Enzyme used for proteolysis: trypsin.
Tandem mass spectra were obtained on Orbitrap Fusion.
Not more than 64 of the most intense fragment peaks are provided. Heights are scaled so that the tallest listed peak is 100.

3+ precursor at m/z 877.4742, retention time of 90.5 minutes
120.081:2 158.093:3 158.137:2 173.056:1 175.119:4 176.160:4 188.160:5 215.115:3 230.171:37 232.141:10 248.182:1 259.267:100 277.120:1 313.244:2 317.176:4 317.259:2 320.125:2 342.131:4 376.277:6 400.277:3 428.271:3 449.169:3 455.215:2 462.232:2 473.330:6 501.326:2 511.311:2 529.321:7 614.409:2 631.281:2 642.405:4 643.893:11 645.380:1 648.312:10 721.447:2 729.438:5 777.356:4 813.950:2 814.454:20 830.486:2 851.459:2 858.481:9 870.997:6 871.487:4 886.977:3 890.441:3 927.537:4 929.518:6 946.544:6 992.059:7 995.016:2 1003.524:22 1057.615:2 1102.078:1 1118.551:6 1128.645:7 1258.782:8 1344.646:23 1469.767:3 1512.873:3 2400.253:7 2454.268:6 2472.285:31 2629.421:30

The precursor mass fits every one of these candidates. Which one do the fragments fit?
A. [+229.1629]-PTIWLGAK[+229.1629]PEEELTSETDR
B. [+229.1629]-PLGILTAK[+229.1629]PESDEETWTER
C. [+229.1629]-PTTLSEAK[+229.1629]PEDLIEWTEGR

The answer is C, [+229.1629]-PTTLSEAK[+229.1629]PEDLIEWTEGR. Matched b and y ions per candidate: 3 for A, 1 for B and 25 for C.

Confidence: firm
Peak labels: {"y1-17": 158.093, "y1": 175.119, "y2-17": 215.115, "intact tag": 230.171, "y2": 232.141, "internal PED": 342.131, "a2": 400.277, "b2": 428.271, "internal PEDL": 455.215, "y4": 462.232, "a3": 501.326, "b3-18": 511.311, "b3": 529.321, "a4": 614.409, "y5-17": 631.281, "b4": 642.405, "b8^2+": 643.893, "internal SEAK[+229.1629]": 645.380, "y5": 648.312, "b5": 729.438, "y6": 777.356, "b11^2+": 814.454, "a6": 830.486, "y12^2+": 851.459, "b6": 858.481, "b12^2+": 870.997, "y13^2+": 886.977, "y7": 890.441, "b13^2+": 927.537, "b7": 929.518, "b14^2+": 992.059, "y15^2+": 995.016, "y8": 1003.524, "y17^2+": 1102.078, "y9": 1118.551, "y11": 1344.646, "b10": 1512.873}